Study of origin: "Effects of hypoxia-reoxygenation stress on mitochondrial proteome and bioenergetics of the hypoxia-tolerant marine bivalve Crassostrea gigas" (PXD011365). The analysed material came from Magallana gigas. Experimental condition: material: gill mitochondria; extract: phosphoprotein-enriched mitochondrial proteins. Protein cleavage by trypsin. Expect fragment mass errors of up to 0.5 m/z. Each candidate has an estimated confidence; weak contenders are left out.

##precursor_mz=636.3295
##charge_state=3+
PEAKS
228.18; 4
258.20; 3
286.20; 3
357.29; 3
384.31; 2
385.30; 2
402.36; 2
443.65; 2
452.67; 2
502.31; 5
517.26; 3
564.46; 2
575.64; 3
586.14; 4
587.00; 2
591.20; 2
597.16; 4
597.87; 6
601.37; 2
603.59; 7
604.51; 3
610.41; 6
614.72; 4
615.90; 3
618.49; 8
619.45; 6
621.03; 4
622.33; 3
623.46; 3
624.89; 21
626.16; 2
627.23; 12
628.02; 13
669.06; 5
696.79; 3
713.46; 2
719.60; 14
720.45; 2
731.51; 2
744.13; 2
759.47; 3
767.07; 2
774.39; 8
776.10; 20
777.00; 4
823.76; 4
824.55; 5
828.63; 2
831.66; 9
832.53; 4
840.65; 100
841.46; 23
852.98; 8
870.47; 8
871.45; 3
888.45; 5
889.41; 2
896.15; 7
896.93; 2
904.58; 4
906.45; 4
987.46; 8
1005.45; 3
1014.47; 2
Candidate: VQELTEQLDYVKGEQK
Est. probability: 90%
Modified residues: none; Molecular formula: C83H135N21O30; Bonds covered: 5 of 15; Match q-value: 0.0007; Neutral mass: 1905.967 Da; Residues the ladder does not order: E6-K16
Peak assignments:
  840.65 y14^2
  776.10 y13^2
  719.60 y12^2
  831.66 y14-H2O^2
  669.06 y11^2
  228.18 b2
  904.58 y15^2
  357.29 b3